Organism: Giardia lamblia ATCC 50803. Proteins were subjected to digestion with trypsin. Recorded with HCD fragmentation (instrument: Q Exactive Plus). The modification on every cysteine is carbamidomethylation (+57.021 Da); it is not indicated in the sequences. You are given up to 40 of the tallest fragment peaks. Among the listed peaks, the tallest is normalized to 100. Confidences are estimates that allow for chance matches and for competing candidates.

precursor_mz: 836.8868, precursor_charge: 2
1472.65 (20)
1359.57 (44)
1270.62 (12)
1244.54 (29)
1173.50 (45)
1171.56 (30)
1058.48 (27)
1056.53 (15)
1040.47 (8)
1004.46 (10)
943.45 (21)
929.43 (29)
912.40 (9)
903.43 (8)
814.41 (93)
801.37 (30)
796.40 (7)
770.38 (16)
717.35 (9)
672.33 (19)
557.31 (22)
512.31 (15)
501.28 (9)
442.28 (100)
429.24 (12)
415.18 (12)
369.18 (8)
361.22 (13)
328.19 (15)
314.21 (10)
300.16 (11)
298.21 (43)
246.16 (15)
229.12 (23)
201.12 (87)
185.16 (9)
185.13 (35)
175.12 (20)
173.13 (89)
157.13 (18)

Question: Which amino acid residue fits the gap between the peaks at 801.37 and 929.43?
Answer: The separation is 128.06, consistent with glutamine (Q) at residue mass 128.06.

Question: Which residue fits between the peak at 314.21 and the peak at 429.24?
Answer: With a residue mass of 115.03, aspartate (D) matches the gap of 115.03.

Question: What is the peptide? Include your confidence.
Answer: {"SILDADEQEDDPVAR": 0.99}

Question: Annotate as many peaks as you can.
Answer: y1 175.12; y2 246.16; y4 442.28; y5 557.31; y6 672.33; y7 801.37; y8 929.43; y9 1058.48; y10 1173.50; y11 1244.54; y12 1359.57; y13 1472.65; b2 201.12; b3 314.21; b4 429.24; y8-NH3 912.40; y9-H2O 1040.47; a2 173.13; int. LD 229.12; int. LDA 300.16; int. LDAD 415.18

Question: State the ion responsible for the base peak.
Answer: m/z 442.28 is identified as y4, representing the last 4 residues (PVAR), charge 1+.

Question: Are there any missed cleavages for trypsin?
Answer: Missed cleavages: none.

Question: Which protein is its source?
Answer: Uncharacterized protein (GL50803_008528, A8BKM6, Giardia intestinalis), residues 428 to 442.

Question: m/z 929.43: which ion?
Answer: For m/z 929.43, the assignment is y8: the last 8 residues (QEDDPVAR), charge 1+.